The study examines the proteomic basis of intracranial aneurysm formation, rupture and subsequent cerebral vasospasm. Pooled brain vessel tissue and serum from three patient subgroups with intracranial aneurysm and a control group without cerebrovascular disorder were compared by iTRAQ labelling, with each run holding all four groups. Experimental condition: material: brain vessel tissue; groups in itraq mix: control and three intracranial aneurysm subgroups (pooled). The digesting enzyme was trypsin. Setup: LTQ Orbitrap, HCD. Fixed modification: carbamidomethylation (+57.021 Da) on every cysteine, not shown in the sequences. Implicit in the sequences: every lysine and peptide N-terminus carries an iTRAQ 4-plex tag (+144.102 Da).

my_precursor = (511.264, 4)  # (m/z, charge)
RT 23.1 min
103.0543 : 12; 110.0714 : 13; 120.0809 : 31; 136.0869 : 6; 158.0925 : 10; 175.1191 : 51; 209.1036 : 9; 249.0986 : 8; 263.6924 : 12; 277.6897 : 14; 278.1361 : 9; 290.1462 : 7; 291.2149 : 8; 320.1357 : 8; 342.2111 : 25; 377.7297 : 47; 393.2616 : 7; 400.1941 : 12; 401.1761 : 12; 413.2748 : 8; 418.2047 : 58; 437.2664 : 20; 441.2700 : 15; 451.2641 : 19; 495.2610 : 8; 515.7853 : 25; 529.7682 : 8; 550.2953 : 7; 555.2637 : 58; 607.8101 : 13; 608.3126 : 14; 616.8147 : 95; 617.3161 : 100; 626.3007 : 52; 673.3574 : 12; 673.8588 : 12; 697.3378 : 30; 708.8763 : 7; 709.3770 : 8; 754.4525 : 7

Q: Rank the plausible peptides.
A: KHEAFESDLAAHQDR, 99%

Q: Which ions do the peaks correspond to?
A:
ion	m/z
immonium H	110.07
immonium F	120.08
y1-NH3	158.09
y1	175.12
int AH	209.10
b2^2	277.69
y4^2	278.14
y2	290.15
b3^2	342.21
b4^2	377.73
y3-H2O	400.19
y3-NH3	401.18
y3	418.20
b5^2	451.26
b6^2	515.79
b7-H2O^2	550.30
y4	555.26
b8-H2O^2	607.81
b8-NH3^2	608.31
b8^2	616.81
b8^2 iso1	617.32
y5	626.30
b9^2	673.36
b9^2 iso1	673.86
y6	697.34
b10^2	708.88
b10^2 iso1	709.38
b4	754.45

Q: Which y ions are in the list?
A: y1, y2, y3, y4, y5 and y6.

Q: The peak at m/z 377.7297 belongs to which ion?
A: m/z 377.7297 is assigned as b4^2, that is, the first 4 residues (KHEA), charge 2+.

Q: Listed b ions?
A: b2, b3, b4, b5, b6, b8, b9 and b10.

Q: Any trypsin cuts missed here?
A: Total missed: 1 (after K1).